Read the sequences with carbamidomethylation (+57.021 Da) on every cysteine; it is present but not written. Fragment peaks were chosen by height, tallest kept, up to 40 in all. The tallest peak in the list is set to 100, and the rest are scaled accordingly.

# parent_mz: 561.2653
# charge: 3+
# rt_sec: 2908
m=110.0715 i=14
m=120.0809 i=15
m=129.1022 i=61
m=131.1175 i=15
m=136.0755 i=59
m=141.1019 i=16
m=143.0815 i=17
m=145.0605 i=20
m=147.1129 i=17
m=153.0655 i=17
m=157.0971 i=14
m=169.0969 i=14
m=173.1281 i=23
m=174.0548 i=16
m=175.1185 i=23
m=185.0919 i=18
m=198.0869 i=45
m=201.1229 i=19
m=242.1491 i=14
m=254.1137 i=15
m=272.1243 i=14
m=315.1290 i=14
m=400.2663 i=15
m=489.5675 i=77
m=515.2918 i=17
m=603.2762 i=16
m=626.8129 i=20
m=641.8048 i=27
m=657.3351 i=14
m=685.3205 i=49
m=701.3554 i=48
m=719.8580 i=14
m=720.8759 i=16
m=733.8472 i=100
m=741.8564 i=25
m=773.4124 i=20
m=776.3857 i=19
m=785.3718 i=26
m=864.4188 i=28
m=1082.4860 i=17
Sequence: GSAPSSIW[Dioxidation]YGEDRPK (fairly confident)
Elemental formula: C73H108N20O26 | Calculated monoisotopic mass: 1680.7744 Da | Explained intensity: 71% | Bonds covered: 10 of 14 | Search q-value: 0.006 | Measured neutral mass: 1680.774 Da
Assignments: y1-18 (129.1022) | immonium Y (136.0755) | internal AP-28 (141.1019) | b2 (145.0605) | y1 (147.1129) | internal PS-28 (157.0971) | internal AP (169.0969) | internal SI-28 (173.1281) | internal PS (185.0919) | b3-18 (198.0869) | internal SI (201.1229) | internal PSS-18 (254.1137) | internal PSS (272.1243) | y3 (400.2663) | y12^3 (489.5675) | y4 (515.2918) | internal PSSIW[Dioxidation] (603.2762) | y10^2 (641.8048) | y11^2 (685.3205) | y6 (701.3554) | y12^2 (733.8472) | y7 (864.4188) | y8 (1082.4860)

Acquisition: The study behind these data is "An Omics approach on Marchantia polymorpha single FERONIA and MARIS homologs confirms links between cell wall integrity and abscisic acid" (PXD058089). Biological source: Marchantia polymorpha. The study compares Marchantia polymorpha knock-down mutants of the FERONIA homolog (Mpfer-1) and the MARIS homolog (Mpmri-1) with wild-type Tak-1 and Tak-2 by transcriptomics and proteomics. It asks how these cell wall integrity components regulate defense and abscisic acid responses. Sample conditions: run type: fraction series; material: thallus with rhizoids; pooled conditions: Tak-1, Tak-2, Mpfer-1, Mpmri-1; extract: strong cation exchange fractionation; fraction: SCX fraction 8. Proteins were subjected to digestion with trypsin. Fragmentation by HCD; spectra measured on Q Exactive Plus.